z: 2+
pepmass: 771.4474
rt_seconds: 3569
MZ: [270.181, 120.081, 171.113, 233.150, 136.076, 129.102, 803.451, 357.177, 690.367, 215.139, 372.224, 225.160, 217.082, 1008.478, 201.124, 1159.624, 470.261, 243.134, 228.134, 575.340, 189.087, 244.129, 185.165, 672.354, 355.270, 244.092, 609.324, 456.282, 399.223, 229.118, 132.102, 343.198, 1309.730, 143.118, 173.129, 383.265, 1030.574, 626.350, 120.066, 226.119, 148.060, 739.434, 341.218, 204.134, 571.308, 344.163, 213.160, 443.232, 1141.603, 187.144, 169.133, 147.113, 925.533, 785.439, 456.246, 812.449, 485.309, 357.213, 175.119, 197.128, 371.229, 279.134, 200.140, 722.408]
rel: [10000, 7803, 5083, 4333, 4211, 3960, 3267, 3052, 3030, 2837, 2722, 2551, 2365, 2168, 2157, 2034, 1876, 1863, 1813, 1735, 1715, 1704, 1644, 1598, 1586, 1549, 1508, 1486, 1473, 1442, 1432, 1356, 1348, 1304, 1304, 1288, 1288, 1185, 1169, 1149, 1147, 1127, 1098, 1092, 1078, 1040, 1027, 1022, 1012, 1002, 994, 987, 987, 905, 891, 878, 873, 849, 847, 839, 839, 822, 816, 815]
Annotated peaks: 132.10 = y1 | 233.15 = y2 | 575.34 = y5 | 690.37 = y6 | 803.45 = y7 | 1030.57 = y9 | 1159.62 = y10 | 171.11 = b2 | 270.18 = b3 | 383.27 = b4 | 626.35 = b6 | 739.43 = b7 | 1309.73 = b12 | 215.14 = y2-H2O | 672.35 = y6-H2O | 785.44 = y7-H2O | 1141.60 = y10-H2O | 571.31 = y10-H2O 2+ | 609.32 = b6-NH3 | 722.41 = b7-NH3 | 143.12 = a2 | 355.27 = a4 | 185.17 = internal VI-CO | 189.09 = internal DT-CO | 200.14 = internal NL-CO | 201.12 = internal ID-CO | 213.16 = internal VI | 217.08 = internal DT | 228.13 = internal NL | 229.12 = internal ID | 243.13 = internal IE | 244.09 = internal EN | 244.13 = internal DK | 341.22 = internal NLI | 343.20 = internal DKV | 357.18 = internal IEN | 357.21 = internal IDK | 399.22 = internal GVIE | 456.25 = internal VIEN | 456.28 = internal IDKV | 470.26 = internal IENL
Possible sequences:
1. IGVIENLIDKVDTL	very strong
Calculated mass: 1540.8712 Da; Precursor mass error: +5.8 ppm; Intensity explained: 66%; Bonds covered: 10 of 13; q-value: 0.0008; Organism: Acetivibrio thermocellus; Neutral mass: 1540.880 Da; Order not fixed by the main ion series: I1-G2, K10-D12

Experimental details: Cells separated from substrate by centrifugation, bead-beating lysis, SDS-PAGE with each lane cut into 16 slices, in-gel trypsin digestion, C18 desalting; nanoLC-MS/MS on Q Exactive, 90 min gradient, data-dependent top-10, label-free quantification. Conditions of this sample: organism: SEM1b microbial consortium (Ruminiclostridium thermocellum, Coprothermobacter proteolyticus, Methanothermobacter thermautotrophicus and others); material: cells from culture; medium: spruce cellulose medium; time: 38 h. The peptides come from proteins digested with trypsin. For these measurements the instrument was Q Exactive and fragmentation was done by HCD.